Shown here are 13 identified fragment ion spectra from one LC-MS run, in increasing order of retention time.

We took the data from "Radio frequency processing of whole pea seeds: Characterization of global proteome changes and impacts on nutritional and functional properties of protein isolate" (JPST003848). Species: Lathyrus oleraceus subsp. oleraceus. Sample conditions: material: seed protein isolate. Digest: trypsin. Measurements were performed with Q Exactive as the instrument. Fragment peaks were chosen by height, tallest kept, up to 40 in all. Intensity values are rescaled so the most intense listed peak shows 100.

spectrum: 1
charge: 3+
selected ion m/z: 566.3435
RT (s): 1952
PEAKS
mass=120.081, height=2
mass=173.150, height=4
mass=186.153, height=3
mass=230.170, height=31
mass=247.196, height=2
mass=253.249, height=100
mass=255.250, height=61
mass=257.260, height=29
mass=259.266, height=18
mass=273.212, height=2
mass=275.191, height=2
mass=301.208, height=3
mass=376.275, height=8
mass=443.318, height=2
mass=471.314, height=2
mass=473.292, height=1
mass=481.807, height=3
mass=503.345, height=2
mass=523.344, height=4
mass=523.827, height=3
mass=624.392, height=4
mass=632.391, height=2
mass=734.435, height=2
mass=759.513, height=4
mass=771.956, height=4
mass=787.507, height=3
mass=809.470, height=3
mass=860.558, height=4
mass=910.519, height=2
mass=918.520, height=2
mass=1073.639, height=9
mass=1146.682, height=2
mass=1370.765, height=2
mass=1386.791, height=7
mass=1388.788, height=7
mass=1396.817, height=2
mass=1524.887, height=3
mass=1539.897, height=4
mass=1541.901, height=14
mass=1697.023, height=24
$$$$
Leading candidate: [TMT6plex]-AK[TMT6plex]ETGQTFK[TMT6plex]
How sure: 0.90
Alternatives: none
Chemical formula: C68[13C]12H132N15[15N]3O21
Theoretical neutral mass: 1696.0128 Da
Protein's organism: Pisum sativum
Assigned peaks: 120.081 -> immonium F, 230.170 -> intact tag, 273.212 -> a1+, 301.208 -> b1+, 376.275 -> y1+, 473.292 -> b5++, 523.344 -> y2+, 624.392 -> y3+, 734.435 -> y4-H2O+, 759.513 -> a3+, 787.507 -> b3+, 809.470 -> y5+, 910.519 -> y6+, 1073.639 -> b6+, 1396.817 -> y8+, 1697.023 -> precursor+

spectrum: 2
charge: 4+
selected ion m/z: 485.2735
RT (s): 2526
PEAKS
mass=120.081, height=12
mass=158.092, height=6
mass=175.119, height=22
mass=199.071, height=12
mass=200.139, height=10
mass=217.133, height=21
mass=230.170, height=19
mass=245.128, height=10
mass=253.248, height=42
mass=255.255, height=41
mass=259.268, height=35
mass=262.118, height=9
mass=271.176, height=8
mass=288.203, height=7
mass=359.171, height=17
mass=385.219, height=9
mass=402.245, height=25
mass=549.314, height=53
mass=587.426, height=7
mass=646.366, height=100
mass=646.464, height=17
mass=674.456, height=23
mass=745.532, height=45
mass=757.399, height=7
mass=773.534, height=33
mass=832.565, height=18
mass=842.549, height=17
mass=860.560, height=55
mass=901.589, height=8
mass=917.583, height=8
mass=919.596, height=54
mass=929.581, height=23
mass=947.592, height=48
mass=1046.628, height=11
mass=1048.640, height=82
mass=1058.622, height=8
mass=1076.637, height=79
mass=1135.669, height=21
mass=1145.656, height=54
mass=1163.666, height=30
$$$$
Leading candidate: [TMT6plex]-K[TMT6plex]SVSSESEPFNLR
How sure: 0.99
Alternatives: none
Chemical formula: C79[13C]8H142N20[15N]2O27
Theoretical neutral mass: 1937.0624 Da
Assigned peaks: 120.081 -> immonium F, 158.092 -> y1-NH3+, 175.119 -> y1+, 217.133 -> internal PF-CO, 230.170 -> intact tag, 245.128 -> internal PF, 262.118 -> internal FN, 271.176 -> y2-NH3+, 288.203 -> y2+, 359.171 -> internal PFN, 385.219 -> y3-NH3+, 402.245 -> y3+, 549.314 -> y4+, 587.426 -> b1+, 646.366 -> y5+, 646.464 -> a2+, 674.456 -> b2+, 745.532 -> a3+, 757.399 -> y6-H2O+, 773.534 -> b3+, 832.565 -> a4+, 842.549 -> b4-H2O+, 860.560 -> b4+, 919.596 -> a5+, 929.581 -> b5-H2O+, 947.592 -> b5+, 1048.640 -> a6+, 1058.622 -> b6-H2O+, 1076.637 -> b6+, 1135.669 -> a7+, 1145.656 -> b7-H2O+, 1163.666 -> b7+

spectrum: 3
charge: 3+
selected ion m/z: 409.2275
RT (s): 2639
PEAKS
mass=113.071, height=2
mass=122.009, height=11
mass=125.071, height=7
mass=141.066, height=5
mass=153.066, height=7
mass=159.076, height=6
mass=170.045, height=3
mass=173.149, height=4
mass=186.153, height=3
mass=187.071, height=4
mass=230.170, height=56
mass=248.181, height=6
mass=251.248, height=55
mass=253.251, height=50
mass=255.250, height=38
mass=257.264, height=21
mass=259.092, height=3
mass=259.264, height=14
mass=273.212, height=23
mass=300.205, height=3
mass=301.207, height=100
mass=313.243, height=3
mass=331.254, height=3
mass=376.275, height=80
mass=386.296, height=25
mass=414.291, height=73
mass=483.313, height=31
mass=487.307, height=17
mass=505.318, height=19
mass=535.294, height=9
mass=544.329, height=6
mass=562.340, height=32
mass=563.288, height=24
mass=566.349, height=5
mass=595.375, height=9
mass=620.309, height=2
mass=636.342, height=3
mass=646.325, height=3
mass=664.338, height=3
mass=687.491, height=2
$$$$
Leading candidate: [+229.1629]-ALC[+45.9877]TGEK[+229.1629]
How sure: 0.90
Alternatives: none
Assigned peaks: 141.066 -> internal TG-H2O, 159.076 -> internal TG, 187.071 -> internal GE, 230.170 -> intact tag, 273.212 -> a1+, 301.207 -> b1+, 376.275 -> y1+, 386.296 -> a2+, 414.291 -> b2+, 487.307 -> y2-H2O+, 505.318 -> y2+, 535.294 -> a3+, 544.329 -> y3-H2O+, 562.340 -> y3+, 563.288 -> b3+, 636.342 -> a4+, 646.325 -> b4-H2O+, 664.338 -> b4+

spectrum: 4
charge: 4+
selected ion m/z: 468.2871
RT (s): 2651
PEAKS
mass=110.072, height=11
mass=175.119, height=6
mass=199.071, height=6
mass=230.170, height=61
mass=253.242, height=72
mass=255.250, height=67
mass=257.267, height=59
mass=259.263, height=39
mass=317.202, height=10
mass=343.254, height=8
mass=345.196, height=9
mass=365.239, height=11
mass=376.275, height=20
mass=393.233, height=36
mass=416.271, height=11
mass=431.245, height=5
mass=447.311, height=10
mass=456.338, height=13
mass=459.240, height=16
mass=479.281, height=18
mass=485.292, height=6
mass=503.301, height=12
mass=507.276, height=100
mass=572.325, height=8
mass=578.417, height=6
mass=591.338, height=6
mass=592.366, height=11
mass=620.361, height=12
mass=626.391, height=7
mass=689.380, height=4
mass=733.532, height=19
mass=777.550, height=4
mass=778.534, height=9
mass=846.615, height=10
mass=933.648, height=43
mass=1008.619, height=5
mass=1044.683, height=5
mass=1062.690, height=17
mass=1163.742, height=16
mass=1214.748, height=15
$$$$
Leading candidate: [TMT6plex]-YNISTESIK[TMT6plex]K[TMT6plex]
How sure: 0.99
Alternatives: none
Chemical formula: C76[13C]12H147N16[15N]3O24
Theoretical neutral mass: 1869.1180 Da
Protein's organism: Pisum sativum
Assigned peaks: 230.170 -> intact tag, 365.239 -> a1+, 376.275 -> y1+, 393.233 -> b1+, 479.281 -> a2+, 507.276 -> b2+, 592.366 -> a3+, 620.361 -> b3+, 689.380 -> b4-H2O+, 733.532 -> y2+, 846.615 -> y3+, 933.648 -> y4+, 1044.683 -> y5-H2O+, 1062.690 -> y5+, 1163.742 -> y6+

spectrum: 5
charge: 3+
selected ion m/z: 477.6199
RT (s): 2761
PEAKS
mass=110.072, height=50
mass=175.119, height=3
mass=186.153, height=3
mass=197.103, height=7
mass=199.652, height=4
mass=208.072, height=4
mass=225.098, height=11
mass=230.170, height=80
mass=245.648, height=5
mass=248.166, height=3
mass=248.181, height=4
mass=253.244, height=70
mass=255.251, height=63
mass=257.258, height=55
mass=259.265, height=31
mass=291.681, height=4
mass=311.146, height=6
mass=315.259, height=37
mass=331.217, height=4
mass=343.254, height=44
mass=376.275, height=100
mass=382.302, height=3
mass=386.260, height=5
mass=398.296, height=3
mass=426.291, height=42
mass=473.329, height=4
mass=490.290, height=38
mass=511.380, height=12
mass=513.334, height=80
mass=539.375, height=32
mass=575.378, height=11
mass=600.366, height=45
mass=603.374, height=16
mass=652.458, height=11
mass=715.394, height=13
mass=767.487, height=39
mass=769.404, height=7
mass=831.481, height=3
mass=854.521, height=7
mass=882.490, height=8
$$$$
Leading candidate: [TMT6plex]-IM[Oxidation]LLDSHK[TMT6plex]
How sure: 0.99
Alternatives: none
Chemical formula: C58[13C]8H113N13[15N]2O17S
Theoretical neutral mass: 1429.8369 Da
Protein's organism: Pisum sativum
Assigned peaks: 110.072 -> immonium H, 197.103 -> internal SH-CO, 225.098 -> internal SH, 230.170 -> intact tag, 291.681 -> y3-H2O++, 315.259 -> a1+, 343.254 -> b1+, 376.275 -> y1+, 426.291 -> b2-CH4SO+, 490.290 -> b2+, 513.334 -> y2+, 539.375 -> b3-CH4SO+, 575.378 -> a3+, 600.366 -> y3+, 603.374 -> b3+, 652.458 -> b4-CH4SO+, 715.394 -> y4+, 767.487 -> b5-CH4SO+, 831.481 -> b5+, 854.521 -> b6-CH4SO+

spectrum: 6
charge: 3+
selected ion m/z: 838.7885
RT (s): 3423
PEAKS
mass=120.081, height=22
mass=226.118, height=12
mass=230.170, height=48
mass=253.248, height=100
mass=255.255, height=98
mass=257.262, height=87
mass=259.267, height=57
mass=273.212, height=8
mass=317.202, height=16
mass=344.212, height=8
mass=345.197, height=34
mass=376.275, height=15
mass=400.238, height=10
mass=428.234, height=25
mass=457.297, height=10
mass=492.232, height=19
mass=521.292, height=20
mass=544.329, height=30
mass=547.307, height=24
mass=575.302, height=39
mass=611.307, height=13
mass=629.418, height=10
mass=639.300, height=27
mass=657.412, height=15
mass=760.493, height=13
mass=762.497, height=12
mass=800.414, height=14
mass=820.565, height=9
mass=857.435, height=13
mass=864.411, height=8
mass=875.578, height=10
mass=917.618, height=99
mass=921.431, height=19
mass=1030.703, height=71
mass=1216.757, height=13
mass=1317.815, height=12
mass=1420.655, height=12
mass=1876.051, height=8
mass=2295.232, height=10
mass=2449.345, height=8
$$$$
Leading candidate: [TMT6plex]-DM[Oxidation]FPQGFETADLPSK[TMT6plex]K[TMT6plex]
How sure: 0.99
Alternatives: none
Chemical formula: C105[13C]12H183N22[15N]3O33S
Theoretical neutral mass: 2513.3444 Da
Protein's organism: Pisum sativum
Assigned peaks: 120.081 -> immonium F, 230.170 -> intact tag, 317.202 -> a1+, 345.197 -> b1+, 376.275 -> y1+, 428.234 -> b2-CH4SO+, 492.232 -> b2+, 575.302 -> b3-CH4SO+, 611.307 -> a3+, 639.300 -> b3+, 800.414 -> b5-CH4SO+, 820.565 -> y3+, 857.435 -> b6-CH4SO+, 864.411 -> b5+, 917.618 -> y4+, 921.431 -> b6+, 1030.703 -> y5+, 1216.757 -> y7+, 1317.815 -> y8+, 1420.655 -> b11-CH4SO+, 1876.051 -> y13+

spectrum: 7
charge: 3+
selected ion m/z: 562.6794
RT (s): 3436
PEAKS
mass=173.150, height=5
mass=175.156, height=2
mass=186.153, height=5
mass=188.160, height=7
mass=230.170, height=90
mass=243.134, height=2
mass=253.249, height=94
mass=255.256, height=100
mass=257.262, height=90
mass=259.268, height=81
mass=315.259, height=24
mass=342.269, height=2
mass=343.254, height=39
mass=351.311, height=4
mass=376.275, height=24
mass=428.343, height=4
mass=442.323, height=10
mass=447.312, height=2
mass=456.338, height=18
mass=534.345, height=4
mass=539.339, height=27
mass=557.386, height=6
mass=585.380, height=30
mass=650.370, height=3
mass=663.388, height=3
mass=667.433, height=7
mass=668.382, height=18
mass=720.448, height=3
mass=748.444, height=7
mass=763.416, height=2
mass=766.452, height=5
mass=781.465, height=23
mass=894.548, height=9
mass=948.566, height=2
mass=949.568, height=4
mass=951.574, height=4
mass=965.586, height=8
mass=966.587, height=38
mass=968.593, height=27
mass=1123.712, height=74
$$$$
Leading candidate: [TMT6plex]-IVPQVGSIESAK[TMT6plex]
How sure: 0.90
Alternatives: none
Chemical formula: C70[13C]8H134N16[15N]2O22
Theoretical neutral mass: 1685.0129 Da
Protein's organism: Pisum sativum
Assigned peaks: 230.170 -> intact tag, 315.259 -> a1+, 343.254 -> b1+, 376.275 -> y1+, 442.323 -> b2+, 447.312 -> y2+, 534.345 -> y3+, 663.388 -> y4+, 667.433 -> b4+

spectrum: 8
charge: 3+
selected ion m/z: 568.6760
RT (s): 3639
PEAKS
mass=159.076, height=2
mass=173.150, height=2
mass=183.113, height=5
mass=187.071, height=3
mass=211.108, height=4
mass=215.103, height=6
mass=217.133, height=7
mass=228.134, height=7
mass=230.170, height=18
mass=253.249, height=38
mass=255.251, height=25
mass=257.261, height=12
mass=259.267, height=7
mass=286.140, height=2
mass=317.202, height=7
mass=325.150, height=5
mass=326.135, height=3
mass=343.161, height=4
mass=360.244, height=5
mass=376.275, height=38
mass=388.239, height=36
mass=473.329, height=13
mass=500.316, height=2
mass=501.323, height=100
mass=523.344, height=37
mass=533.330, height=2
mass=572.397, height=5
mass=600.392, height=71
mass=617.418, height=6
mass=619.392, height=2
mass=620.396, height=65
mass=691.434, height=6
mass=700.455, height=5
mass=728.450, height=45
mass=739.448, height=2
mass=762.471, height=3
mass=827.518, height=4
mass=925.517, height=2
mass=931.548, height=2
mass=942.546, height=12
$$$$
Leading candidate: [TMT6plex]-SAIVQVDAAPFK[TMT6plex]
How sure: 0.99
Alternatives: none
Chemical formula: C73[13C]8H132N16[15N]2O21
Theoretical neutral mass: 1703.0024 Da
Protein's organism: Pisum sativum
Assigned peaks: 159.076 -> internal DA-CO, 187.071 -> internal DA, 215.103 -> internal VD, 228.134 -> internal VQ, 230.170 -> intact tag, 286.140 -> internal VDA, 317.202 -> b1+, 343.161 -> internal QVD, 360.244 -> a2+, 376.275 -> y1+, 388.239 -> b2+, 473.329 -> a3+, 501.323 -> b3+, 523.344 -> y2+, 572.397 -> a4+, 600.392 -> b4+, 620.396 -> y3+, 691.434 -> y4+, 700.455 -> a5+, 728.450 -> b5+, 762.471 -> y5+, 827.518 -> b6+, 925.517 -> b7-NH3+, 942.546 -> b7+

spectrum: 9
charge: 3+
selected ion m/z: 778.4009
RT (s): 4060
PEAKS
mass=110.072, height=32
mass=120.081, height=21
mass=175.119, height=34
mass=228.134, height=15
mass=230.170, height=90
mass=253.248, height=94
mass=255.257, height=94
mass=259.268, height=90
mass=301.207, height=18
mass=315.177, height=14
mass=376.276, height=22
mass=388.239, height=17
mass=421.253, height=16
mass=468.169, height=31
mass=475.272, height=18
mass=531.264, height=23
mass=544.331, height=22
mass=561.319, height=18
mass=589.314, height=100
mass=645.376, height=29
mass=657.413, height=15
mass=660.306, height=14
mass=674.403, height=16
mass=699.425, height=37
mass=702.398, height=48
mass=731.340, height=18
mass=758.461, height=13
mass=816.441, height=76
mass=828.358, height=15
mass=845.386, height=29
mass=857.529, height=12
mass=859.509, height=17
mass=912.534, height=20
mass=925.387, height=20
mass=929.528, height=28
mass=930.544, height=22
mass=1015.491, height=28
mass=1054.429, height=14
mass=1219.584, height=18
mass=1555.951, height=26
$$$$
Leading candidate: [+229.1629]-VTTNLTAVIHEAGLTDGC[+45.9877]SR
How sure: 0.90
Alternatives: none
Protein's organism: Pisum sativum
Assigned peaks: 110.072 -> immonium H, 175.119 -> y1+, 230.170 -> intact tag, 468.169 -> y4+, 645.376 -> b4+, 758.461 -> b5+, 859.509 -> b6+, 912.534 -> b7-H2O+, 925.387 -> y9+, 930.544 -> b7+, 1054.429 -> y10+

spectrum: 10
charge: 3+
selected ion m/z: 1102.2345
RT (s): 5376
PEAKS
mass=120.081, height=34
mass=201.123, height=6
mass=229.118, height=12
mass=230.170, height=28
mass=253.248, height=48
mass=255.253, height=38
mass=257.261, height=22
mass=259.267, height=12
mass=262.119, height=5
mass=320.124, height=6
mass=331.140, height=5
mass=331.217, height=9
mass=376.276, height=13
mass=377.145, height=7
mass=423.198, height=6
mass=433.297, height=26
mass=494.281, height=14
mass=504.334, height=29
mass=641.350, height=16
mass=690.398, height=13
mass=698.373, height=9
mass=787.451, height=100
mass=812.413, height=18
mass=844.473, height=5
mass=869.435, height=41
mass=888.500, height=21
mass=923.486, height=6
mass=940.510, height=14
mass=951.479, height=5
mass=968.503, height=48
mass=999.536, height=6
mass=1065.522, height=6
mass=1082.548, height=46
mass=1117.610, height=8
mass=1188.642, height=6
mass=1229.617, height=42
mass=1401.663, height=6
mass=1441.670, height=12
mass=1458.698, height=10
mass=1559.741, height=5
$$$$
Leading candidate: [TMT6plex]-TYFGNGVNFGDGFVEVLAATQTPGEAGK[TMT6plex]
How sure: 0.99
Alternatives: none
Chemical formula: C144[13C]8H228N34[15N]2O46
Theoretical neutral mass: 3303.6818 Da
Assigned peaks: 120.081 -> immonium F, 201.123 -> internal VE-CO, 229.118 -> internal VE, 230.170 -> intact tag, 262.119 -> internal NF, 320.124 -> internal FGD, 331.217 -> b1+, 376.276 -> y1+, 377.145 -> internal FGDG, 433.297 -> y2+, 494.281 -> b2+, 504.334 -> y3+, 641.350 -> b3+, 690.398 -> y5+, 698.373 -> b4+, 787.451 -> y6+, 812.413 -> b5+, 869.435 -> b6+, 888.500 -> y7+, 940.510 -> a7+, 951.479 -> b7-NH3+, 968.503 -> b7+, 999.536 -> y8-NH3+, 1065.522 -> b8-NH3+, 1082.548 -> b8+, 1117.610 -> y9+, 1188.642 -> y10+, 1229.617 -> b9+, 1401.663 -> b11+, 1441.670 -> b12-NH3+, 1458.698 -> b12+

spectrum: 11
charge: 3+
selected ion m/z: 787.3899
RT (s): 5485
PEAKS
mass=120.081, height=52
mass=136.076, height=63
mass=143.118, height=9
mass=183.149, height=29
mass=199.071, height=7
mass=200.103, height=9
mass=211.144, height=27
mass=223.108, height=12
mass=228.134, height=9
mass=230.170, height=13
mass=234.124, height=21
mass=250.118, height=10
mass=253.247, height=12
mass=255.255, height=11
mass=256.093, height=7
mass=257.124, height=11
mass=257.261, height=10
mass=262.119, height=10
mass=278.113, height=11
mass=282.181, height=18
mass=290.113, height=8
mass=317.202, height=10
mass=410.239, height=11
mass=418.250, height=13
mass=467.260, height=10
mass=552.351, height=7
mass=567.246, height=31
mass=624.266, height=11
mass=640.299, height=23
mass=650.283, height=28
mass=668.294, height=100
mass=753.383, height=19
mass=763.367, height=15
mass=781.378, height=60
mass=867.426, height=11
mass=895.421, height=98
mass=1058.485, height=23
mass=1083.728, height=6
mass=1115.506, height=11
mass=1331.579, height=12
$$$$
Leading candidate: [+229.1629]-STC[+45.9877]TINYGSELPLAQGINFG
How sure: 0.90
Alternatives: none
Assigned peaks: 120.081 -> immonium F, 136.076 -> immonium Y, 183.149 -> internal LP-CO, 200.103 -> internal AQ, 211.144 -> internal LP, 223.108 -> y2+, 228.134 -> internal IN, 230.170 -> intact tag, 234.124 -> internal NF-CO, 250.118 -> internal NY-CO, 257.124 -> internal AQG, 262.119 -> internal NF, 278.113 -> internal NY, 282.181 -> internal PLA, 317.202 -> b1+, 410.239 -> internal PLAQ, 418.250 -> b2+, 467.260 -> internal PLAQG, 567.246 -> b3+, 640.299 -> a4+, 650.283 -> b4-H2O+, 668.294 -> b4+, 753.383 -> a5+, 763.367 -> b5-H2O+, 781.378 -> b5+, 867.426 -> a6+, 895.421 -> b6+, 1058.485 -> b7+, 1115.506 -> b8+, 1331.579 -> b10+

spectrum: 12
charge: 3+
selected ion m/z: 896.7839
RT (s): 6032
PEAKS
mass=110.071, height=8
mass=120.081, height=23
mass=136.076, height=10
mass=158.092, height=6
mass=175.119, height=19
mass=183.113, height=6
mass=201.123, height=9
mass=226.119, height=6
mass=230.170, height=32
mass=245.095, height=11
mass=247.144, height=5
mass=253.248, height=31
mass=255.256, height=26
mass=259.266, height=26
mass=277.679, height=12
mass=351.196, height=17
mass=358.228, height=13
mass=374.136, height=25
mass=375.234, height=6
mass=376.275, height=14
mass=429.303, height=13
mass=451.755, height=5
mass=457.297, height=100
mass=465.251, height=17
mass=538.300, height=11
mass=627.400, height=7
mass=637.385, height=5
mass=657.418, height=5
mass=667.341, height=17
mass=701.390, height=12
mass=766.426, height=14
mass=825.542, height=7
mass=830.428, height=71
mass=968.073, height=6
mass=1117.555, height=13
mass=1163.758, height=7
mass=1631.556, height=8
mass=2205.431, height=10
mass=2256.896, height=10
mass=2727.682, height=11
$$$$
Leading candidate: [TMT6plex]-AGVPM[Oxidation]EVMGLMLGEFVDEYTVR
How sure: 0.90
Alternatives: none
Chemical formula: C116[13C]4H191N26[15N]O36S3
Theoretical neutral mass: 2687.3212 Da
Assigned peaks: 120.081 -> immonium F, 136.076 -> immonium Y, 158.092 -> y1-NH3+, 175.119 -> y1+, 183.113 -> internal TV-H2O, 201.123 -> internal TV, 230.170 -> intact tag, 245.095 -> internal PM[Oxidation], 247.144 -> internal FV, 358.228 -> b2+, 374.136 -> internal PM[Oxidation]E, 375.234 -> y3+, 429.303 -> a3+, 457.297 -> b3+, 538.300 -> y4+, 637.385 -> b5-CH4SO+, 667.341 -> y5+, 701.390 -> b5+, 766.426 -> b6-CH4SO+, 830.428 -> b6+, 1117.555 -> b9+

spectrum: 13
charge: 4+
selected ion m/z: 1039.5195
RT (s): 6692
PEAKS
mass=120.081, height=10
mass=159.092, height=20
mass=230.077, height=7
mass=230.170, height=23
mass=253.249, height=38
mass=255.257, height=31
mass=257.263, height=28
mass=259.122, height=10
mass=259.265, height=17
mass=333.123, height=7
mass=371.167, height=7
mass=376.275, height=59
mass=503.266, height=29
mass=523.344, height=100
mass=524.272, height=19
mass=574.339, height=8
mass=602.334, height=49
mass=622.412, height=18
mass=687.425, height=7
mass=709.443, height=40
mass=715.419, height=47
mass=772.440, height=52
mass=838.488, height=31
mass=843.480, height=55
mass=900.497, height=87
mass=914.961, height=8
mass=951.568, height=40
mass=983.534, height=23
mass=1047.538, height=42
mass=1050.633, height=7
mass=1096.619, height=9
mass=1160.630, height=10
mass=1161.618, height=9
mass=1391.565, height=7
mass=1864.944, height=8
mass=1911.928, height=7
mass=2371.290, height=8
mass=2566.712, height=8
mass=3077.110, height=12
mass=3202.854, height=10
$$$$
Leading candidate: [+229.1629]-GSEVIGAGM[+15.9949]IVNDWTAFC[+45.9877]GSDTTATELSVIESVFK[+229.1629]
How sure: 0.90
Alternatives: none
Protein's organism: Pisum sativum
Assigned peaks: 120.081 -> immonium F, 159.092 -> immonium W, 230.077 -> internal ND, 230.170 -> intact tag, 333.123 -> internal GAGM[+15.9949], 376.275 -> y1+, 503.266 -> b3+, 523.344 -> y2+, 574.339 -> a4+, 602.334 -> b4+, 622.412 -> y3+, 687.425 -> a5+, 709.443 -> y4+, 715.419 -> b5+, 772.440 -> b6+, 838.488 -> y5+, 843.480 -> b7+, 900.497 -> b8+, 951.568 -> y6+, 983.534 -> b9-CH4SO+, 1047.538 -> b9+, 1050.633 -> y7+, 1096.619 -> b10-CH4SO+